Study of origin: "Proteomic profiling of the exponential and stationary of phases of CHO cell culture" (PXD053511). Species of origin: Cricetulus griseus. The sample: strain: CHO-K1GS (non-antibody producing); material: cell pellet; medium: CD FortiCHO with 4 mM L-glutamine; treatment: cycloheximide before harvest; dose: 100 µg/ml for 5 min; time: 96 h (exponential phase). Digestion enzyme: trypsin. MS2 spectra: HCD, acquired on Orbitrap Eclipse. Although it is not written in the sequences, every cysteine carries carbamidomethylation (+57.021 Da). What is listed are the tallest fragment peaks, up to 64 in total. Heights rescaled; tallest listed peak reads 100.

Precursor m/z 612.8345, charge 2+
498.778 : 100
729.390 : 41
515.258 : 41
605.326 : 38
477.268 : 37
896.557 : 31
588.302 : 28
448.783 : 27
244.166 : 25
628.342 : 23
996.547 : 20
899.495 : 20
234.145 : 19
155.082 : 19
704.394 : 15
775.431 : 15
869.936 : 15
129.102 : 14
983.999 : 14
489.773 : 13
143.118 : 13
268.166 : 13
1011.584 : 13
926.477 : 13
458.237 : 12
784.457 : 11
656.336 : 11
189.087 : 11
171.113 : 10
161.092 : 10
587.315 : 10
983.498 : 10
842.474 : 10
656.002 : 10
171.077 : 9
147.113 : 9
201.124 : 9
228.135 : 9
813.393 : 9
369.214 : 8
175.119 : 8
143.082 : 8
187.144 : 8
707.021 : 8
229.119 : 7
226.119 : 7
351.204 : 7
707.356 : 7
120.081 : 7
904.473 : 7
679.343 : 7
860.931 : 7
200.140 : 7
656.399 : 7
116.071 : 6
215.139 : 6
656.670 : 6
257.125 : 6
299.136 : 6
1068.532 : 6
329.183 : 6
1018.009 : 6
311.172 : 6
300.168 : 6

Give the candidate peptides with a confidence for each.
{"LDPGLTLGPGER": "99%"}

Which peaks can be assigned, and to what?
175.119	y_1
458.237	y_4
515.258	y_5
628.342	y_6
729.390	y_7
842.474	y_8
899.495	y_9
996.547	y_10
498.778	y_10(2+)
229.119	b_2
489.773	y_10-H2O(2+)
201.124	a_2
268.166	internal PGL
369.214	internal PGLT

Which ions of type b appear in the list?
b2.

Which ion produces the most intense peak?
The m/z 498.778 peak is y_10(2+), meaning the last 10 residues (PGLTLGPGER), charge 2+.

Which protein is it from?
Kinesin-like protein KIFC1 (Q60443), residues 521 to 532; the same sequence is also encoded elsewhere (other genes: 4).